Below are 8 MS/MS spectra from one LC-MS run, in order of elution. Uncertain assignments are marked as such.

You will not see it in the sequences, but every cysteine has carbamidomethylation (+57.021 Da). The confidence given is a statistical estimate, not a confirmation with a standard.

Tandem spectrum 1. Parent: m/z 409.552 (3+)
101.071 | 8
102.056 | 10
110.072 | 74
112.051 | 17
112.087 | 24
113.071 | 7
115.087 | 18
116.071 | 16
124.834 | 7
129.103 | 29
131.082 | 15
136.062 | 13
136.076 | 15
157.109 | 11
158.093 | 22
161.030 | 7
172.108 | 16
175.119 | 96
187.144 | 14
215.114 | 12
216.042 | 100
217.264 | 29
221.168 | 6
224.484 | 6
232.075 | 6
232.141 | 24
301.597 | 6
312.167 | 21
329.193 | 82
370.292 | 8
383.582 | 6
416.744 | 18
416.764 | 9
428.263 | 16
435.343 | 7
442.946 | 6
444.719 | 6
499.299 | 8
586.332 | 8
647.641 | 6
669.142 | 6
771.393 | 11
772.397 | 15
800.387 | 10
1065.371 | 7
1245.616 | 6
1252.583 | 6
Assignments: 112.09: immonium R-NH3, 136.08: immonium Y, 157.11: y1-H2O, 158.09: y1-NH3, 175.12: y1, 215.11: y2-NH3, 216.04: immonium Y(ph), 232.14: y2, 312.17: y3-NH3, 329.19: y3, 370.29: a3, 428.26: y4, 499.30: y5, 586.33: y6
Candidate: RKLY(ph)SAVPGR (0.95)
PTMs: phosphorylation on Y4 | Molecular formula: C51H88N17O16P | Explained intensity: 51% | Order not fixed by the main ion series: R1-Y4

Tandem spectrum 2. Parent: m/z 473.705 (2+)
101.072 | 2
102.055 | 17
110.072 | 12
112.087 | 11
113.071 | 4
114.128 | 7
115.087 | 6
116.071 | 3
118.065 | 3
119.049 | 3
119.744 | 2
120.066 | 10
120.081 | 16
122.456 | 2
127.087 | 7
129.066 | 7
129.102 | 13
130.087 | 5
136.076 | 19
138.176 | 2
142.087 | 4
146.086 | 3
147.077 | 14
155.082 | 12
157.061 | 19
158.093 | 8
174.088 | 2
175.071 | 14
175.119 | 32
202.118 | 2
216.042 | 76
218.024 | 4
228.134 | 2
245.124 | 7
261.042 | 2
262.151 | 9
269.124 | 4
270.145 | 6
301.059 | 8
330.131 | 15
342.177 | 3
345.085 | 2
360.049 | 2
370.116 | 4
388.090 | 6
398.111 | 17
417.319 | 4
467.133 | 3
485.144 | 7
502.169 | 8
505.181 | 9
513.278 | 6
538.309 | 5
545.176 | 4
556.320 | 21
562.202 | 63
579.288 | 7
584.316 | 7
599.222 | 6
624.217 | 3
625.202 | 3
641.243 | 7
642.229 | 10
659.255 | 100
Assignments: 112.09: immonium R-NH3, 127.09: internal-PG-CO, 136.08: immonium Y, 147.08: a2, 155.08: internal-PG, 157.06: b2-H2O, 158.09: y1-NH3, 175.07: b2, 175.12: y1, 216.04: immonium Y(ph), 245.12: y2-NH3, 262.15: y2, 270.15: b3-H2O, 301.06: internal-GY(ph), 330.13: y5^2, 388.09: internal-GY(ph)S, 398.11: internal-PGY(ph), 485.14: internal-PGY(ph)S, 505.18: y3, 545.18: y4-NH3, 562.20: y4, 641.24: y5-H2O, 642.23: y5-NH3, 659.26: y5
Candidate: SSIPGY(ph)SR (0.99)
PTMs: phosphorylation on Y6 | Molecular formula: C37H60N11O16P | Explained intensity: 68% | Order not fixed by the main ion series: none

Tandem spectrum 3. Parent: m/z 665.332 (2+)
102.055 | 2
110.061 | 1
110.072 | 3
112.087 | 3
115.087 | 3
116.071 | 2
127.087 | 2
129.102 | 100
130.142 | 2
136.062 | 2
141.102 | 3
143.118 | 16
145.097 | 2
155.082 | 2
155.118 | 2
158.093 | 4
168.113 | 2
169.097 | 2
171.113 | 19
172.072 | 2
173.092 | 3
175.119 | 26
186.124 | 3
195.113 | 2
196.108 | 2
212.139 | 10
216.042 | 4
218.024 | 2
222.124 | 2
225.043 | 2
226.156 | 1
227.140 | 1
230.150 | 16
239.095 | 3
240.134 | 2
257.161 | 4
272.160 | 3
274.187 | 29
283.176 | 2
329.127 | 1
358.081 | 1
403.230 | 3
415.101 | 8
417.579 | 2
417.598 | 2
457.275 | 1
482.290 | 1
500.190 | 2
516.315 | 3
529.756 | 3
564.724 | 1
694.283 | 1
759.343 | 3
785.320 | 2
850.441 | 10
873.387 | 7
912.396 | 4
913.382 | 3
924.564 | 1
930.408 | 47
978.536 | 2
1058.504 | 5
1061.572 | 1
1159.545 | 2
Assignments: 102.06: immonium E, 112.09: immonium R-NH3, 143.12: a2, 145.10: internal-AT-CO, 155.08: internal-AT-H2O, 158.09: y1-NH3, 171.11: b2, 172.07: internal-GN, 173.09: internal-AT, 175.12: y1, 186.12: internal-KG, 212.14: internal-TK-H2O, 216.04: immonium Y(ph), 230.15: internal-TK, 257.16: y2-NH3, 272.16: b3, 274.19: y2, 358.08: internal-NY(ph), 403.23: y3, 415.10: internal-GNY(ph), 457.28: b5, 516.32: y4, 529.76: y8^2, 759.34: y5, 873.39: y6, 912.40: y7-H2O, 913.38: y7-NH3, 930.41: y7, 1058.50: y8, 1159.55: y9
Candidate: VATKGNY(ph)IEVR (0.99)
PTMs: phosphorylation on Y7 | Molecular formula: C55H93N16O20P | Explained intensity: 58% | Order not fixed by the main ion series: V1-A2

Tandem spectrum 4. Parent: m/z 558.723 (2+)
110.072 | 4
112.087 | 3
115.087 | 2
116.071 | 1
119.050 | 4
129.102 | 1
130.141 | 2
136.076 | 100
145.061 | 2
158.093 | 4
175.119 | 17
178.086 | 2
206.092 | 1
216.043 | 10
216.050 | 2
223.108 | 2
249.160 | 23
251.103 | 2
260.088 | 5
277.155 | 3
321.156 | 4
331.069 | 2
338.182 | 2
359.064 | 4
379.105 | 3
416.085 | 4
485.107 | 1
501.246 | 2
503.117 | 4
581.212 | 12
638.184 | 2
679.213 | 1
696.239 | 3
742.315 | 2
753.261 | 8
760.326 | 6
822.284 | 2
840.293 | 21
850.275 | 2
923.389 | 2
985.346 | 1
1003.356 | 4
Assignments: 112.09: immonium R-NH3, 136.08: immonium Y, 145.06: internal-SG, 158.09: y1-NH3, 175.12: y1, 216.04: immonium Y(ph), 223.11: internal-YS-CO, 249.16: a2, 251.10: internal-YS, 260.09: internal-SGD, 277.16: b2, 321.16: y2-NH3, 331.07: internal-DY(ph)-CO, 338.18: y2, 359.06: internal-DY(ph), 416.09: internal-GDY(ph), 503.12: internal-SGDY(ph), 581.21: y3, 679.21: y4-NH3, 696.24: y4, 753.26: y5, 822.28: y6-H2O, 840.29: y6, 985.35: y7-H2O, 1003.36: y7
Candidate: IYSGDY(ph)YR (0.95)
PTMs: phosphorylation on Y6 | Molecular formula: C48H66N11O18P | Explained intensity: 86% | Order not fixed by the main ion series: none

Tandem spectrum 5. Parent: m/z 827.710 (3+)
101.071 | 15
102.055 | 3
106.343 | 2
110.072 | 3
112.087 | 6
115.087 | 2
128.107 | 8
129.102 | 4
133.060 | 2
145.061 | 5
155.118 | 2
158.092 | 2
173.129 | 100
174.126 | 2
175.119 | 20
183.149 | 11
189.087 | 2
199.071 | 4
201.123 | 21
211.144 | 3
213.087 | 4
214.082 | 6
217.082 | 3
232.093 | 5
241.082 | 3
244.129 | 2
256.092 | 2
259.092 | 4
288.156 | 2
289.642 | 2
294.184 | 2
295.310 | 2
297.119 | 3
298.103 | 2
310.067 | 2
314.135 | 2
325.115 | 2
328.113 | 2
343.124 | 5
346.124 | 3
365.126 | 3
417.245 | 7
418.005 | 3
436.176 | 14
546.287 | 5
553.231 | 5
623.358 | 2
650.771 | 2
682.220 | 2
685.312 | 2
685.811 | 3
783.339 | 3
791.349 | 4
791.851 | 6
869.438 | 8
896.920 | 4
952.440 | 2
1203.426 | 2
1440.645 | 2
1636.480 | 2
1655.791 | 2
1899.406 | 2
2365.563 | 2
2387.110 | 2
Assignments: 102.06: immonium E, 112.09: immonium R-NH3, 145.06: internal-SG, 158.09: y1-NH3, 173.13: a2, 175.12: y1, 183.15: internal-PL-CO, 189.09: internal-SE-CO, 199.07: internal-SE-H2O, 201.12: b2, 211.14: internal-PL, 213.09: internal-PD, 214.08: internal-SGS-H2O, 217.08: internal-SE, 232.09: internal-SGS, 241.08: internal-EE-H2O, 244.13: internal-VSG, 259.09: internal-EE, 288.16: b3, 314.14: internal-PDT, 328.11: internal-SEE-H2O, 346.12: internal-SEE, 417.25: y3, 546.29: y4, 685.31: y10^2, 685.81: y10^2 13C, 791.35: y12^2, 791.85: y12^2 13C, 869.44: y7
Candidate: TVSGSEEPLPDTY(ph)RPPEELER (0.80); or TVSGSEEPLPDT(ph)YRPPEELER (0.10)

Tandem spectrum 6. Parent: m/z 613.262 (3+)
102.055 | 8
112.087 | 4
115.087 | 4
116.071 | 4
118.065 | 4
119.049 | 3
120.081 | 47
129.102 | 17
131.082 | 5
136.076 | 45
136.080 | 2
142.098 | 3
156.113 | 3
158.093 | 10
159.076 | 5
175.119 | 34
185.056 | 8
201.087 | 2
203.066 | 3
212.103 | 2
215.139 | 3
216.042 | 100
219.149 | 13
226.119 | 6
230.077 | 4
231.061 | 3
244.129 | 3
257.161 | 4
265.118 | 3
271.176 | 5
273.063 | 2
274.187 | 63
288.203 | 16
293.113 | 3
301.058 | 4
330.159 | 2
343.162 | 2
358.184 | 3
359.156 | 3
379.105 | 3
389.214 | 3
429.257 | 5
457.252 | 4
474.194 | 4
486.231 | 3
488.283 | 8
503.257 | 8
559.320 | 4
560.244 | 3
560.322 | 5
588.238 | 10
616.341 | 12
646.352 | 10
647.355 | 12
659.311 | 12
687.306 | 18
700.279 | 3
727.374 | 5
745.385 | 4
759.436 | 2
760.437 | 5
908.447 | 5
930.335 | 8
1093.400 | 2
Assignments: 102.06: immonium E, 112.09: immonium R-NH3, 136.08: immonium Y, 158.09: y1-NH3, 175.12: y1, 203.07: a2, 216.04: immonium Y(ph), 231.06: b2, 257.16: y2-NH3, 274.19: y2, 343.16: internal-LND, 358.18: internal-SRN, 389.21: y3, 457.25: internal-SRNV, 474.19: b4, 486.23: y4-NH3, 503.26: y4, 560.24: a5, 588.24: b5, 616.34: y5, 659.31: a6, 687.31: b6, 727.37: y6-H2O, 745.39: y6, 908.45: y7, 930.34: b7, 1093.40: b8
Candidate: DDSRNVY(ph)YELNDVR (0.99)
PTMs: phosphorylation on Y7 | Molecular formula: C74H113N22O31P | Explained intensity: 62% | Order not fixed by the main ion series: S3-R4

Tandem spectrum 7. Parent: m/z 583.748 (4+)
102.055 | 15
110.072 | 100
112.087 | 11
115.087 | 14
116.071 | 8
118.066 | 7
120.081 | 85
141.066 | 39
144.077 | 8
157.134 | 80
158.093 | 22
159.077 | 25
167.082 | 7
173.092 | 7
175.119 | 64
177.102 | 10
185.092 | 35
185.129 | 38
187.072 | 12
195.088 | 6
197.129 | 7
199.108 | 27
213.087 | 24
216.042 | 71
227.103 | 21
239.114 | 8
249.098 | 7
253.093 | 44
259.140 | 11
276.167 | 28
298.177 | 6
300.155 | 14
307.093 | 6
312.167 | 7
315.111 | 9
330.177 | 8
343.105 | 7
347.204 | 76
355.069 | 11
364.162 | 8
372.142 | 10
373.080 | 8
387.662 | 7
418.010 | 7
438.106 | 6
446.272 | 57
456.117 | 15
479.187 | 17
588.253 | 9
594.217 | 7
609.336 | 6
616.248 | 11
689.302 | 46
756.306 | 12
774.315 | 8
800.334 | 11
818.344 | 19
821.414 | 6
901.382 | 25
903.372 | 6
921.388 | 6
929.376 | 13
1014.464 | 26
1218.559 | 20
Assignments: 102.06: immonium E, 110.07: immonium H, 112.09: immonium R-NH3, 120.08: immonium F, 141.07: internal-TG-H2O, 157.13: a2, 158.09: y1-NH3, 159.08: internal-TG, 173.09: internal-AT, 175.12: y1, 185.09: internal-DP-CO, 185.13: b2, 187.07: internal-AD, 199.11: internal-PE-CO, 213.09: internal-DP, 216.04: immonium Y(ph), 227.10: internal-PE, 239.11: internal-HT, 253.09: internal-HD, 259.14: y2-NH3, 276.17: y2, 300.16: b3, 315.11: internal-Y(ph)V-CO, 330.18: y3-NH3, 343.11: internal-Y(ph)V, 347.20: y3, 355.07: internal-EY(ph)-H2O, 364.16: internal-PEH, 373.08: internal-EY(ph), 446.27: y4, 479.19: internal-DPEH, 616.25: internal-PEHDH, 689.30: y5, 800.33: y6-H2O, 818.34: y6, 901.38: y7-H3PO4, 1014.46: y8-H3PO4, 1218.56: y10-H3PO4
Candidate: IADPEHDHTGFLT(ph)EY(ph)VATR (0.98)
PTMs: phosphorylation on T13 and phosphorylation on Y15 | Molecular formula: C96H144N26O38P2 | Explained intensity: 84% | Order not fixed by the main ion series: I1-A2, P4-T13

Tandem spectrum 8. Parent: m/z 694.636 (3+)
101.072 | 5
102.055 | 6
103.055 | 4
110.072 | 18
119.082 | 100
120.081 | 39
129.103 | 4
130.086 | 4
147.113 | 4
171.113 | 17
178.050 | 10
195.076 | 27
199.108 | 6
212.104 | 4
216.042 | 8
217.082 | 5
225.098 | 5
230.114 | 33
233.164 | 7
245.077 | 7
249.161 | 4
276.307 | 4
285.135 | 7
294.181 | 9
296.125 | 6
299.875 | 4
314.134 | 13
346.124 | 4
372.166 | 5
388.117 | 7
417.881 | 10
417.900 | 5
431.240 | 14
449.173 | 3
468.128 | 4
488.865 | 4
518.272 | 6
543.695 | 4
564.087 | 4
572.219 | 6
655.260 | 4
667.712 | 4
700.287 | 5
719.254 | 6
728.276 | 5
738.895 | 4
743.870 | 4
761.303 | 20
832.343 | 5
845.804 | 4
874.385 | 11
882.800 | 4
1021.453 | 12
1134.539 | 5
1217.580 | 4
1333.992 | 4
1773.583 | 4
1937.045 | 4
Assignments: 101.07: immonium Q, 102.06: immonium E, 110.07: immonium H, 120.08: immonium F, 129.10: y1-H2O, 130.09: y1-NH3, 147.11: y1, 212.10: b2-H2O, 216.04: immonium Y(ph), 230.11: b2, 294.18: y2, 296.13: internal-PTD-H2O, 314.13: internal-PTD, 346.12: internal-TDE, 372.17: internal-SHF, 431.24: y3, 468.13: internal-Y(ph)SH, 518.27: y4, 572.22: internal-PTDEE, 655.26: b6-NH3, 719.25: internal-PTDEEM(ox), 761.30: y5, 874.39: y6, 1021.45: y7, 1134.54: y8, 1217.58: y9-CH4SO
Candidate: TQPTDEEM(ox)LFIY(ph)SHFK (0.99)
PTMs: oxidation on M8 and phosphorylation on Y12 | Molecular formula: C91H133N20O32PS | Explained intensity: 47% | Order not fixed by the main ion series: T1-Q2, P3-M8

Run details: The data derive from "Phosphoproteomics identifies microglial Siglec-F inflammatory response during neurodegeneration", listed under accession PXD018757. In terms of species, the sample is from Mus musculus. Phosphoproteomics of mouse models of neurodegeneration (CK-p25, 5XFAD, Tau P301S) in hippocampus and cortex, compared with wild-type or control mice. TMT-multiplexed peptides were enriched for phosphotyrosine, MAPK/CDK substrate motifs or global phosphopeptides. The sample: method: TMT labelled, phosphopeptide enrichment, LC-MS/MS; extract: phosphotyrosine enrichment. Cleaved with trypsin. Fragmentation by HCD.